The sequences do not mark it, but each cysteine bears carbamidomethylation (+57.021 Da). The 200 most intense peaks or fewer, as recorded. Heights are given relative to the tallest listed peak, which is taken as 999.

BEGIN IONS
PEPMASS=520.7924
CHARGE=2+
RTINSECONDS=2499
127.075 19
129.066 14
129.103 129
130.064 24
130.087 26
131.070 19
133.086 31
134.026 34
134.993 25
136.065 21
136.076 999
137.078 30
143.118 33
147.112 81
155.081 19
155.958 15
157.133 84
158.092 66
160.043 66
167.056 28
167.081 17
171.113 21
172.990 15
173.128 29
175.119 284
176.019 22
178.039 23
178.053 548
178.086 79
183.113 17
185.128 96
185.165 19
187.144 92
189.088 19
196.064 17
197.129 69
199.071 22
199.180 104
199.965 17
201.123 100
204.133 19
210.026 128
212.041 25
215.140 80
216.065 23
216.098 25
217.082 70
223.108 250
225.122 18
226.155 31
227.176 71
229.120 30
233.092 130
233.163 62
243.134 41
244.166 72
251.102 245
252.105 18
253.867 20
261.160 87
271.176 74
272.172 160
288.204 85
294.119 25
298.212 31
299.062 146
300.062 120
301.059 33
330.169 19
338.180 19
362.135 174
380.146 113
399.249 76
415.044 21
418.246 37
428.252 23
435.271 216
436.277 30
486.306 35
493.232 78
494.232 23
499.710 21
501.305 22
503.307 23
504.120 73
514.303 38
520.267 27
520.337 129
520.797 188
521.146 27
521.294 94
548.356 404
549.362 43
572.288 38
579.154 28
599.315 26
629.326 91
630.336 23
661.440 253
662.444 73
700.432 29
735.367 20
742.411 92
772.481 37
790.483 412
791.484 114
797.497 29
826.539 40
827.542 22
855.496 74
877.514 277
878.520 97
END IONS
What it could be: {"YSEILFLR": "99%"}
Modified residues: none | Molecular formula: C50H77N11O13 | Precursor mass error: +0.0 ppm | Explained intensity: 58% | Bond coverage: 7 of 7 | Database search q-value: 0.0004 | From protein: Type-3 glutamine synthetase (glnA3, Q54WR9) | Protein's organism: Dictyostelium discoideum | Precursor neutral mass: 1039.570 Da | Residues whose order the peaks leave open: none
Fragment ions: 136.08 = immonium Y; 137.08 = immonium Y iso1; 158.09 = y1-NH3; 175.12 = y1; 189.09 = int SE-CO; 199.07 = int SE-H2O; 199.18 = int IL-CO; 215.14 = int EI-CO; 217.08 = int SE; 223.11 = a2; 225.12 = int EI-H2O; 227.18 = int IL; 233.09 = b2-H2O; 233.16 = int LF-CO; 243.13 = int EI; 251.10 = b2; 252.11 = b2 iso1; 261.16 = int LF; 271.18 = y2-NH3; 288.20 = y2; 330.17 = int SEI; 362.14 = b3-H2O; 380.15 = b3; 418.25 = y3-NH3; 435.27 = y3; 436.28 = y3 iso1; 493.23 = b4; 494.23 = b4 iso1; 520.80 = prec^2; 548.36 = y4; 549.36 = y4 iso1; 661.44 = y5; 662.44 = y5 iso1; 735.37 = b6-H2O; 790.48 = y6; 791.48 = y6 iso1; 877.51 = y7; 878.52 = y7 iso1

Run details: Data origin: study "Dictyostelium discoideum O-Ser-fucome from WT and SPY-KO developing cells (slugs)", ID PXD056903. Sampled organism(s): Dictyostelium discoideum. Sample conditions: strain: AX3; genotype: wild type; treatment: immunoprecipitation with anti-O-Ser-fucose antibody; extract: anti-FOS immunoprecipitate. Digestion was done with trypsin. Instrument = Q Exactive Plus; fragmentation = HCD.